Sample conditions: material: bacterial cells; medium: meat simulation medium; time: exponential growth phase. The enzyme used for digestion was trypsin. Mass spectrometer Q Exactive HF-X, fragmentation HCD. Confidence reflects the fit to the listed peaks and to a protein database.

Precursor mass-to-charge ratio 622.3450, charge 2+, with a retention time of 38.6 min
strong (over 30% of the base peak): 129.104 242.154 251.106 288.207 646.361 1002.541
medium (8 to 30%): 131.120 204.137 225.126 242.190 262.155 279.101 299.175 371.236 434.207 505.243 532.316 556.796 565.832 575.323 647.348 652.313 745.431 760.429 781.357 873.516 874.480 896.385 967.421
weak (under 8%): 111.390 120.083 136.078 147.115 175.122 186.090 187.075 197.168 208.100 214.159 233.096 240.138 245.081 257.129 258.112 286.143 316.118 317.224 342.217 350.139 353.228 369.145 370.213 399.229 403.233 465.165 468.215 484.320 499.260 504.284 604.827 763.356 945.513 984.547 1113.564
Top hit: LQGAEVAATDLR
Reliability: high
Other contenders: nothing close
Mass error: +15.0 ppm
Intensity explained: 38%
Measured neutral mass: 1242.675 Da
Ions assigned: 175.122 y1, 214.159 a2, 225.126 b2-NH3, 242.154 b2, 257.129 internal-QGA, 258.112 internal-GAE, 288.207 y2, 299.175 b3, 342.217 a4, 370.213 b4, 403.233 y3, 499.260 b5, 504.284 y4, 556.796 y11-H2O++, 575.323 y5, 646.361 y6, 745.431 y7, 874.480 y8, 945.513 y9, 1002.541 y10, 1113.564 y11-NH3
Probable second peptide in the scan: LKELIDGGTIGK (2+), giving 147.115 y1, 204.137 y2, 242.190 b2, 317.224 y3, 371.236 b3, 484.320 b4, 532.316 y6, 647.348 y7, 760.429 y8, 873.516 y9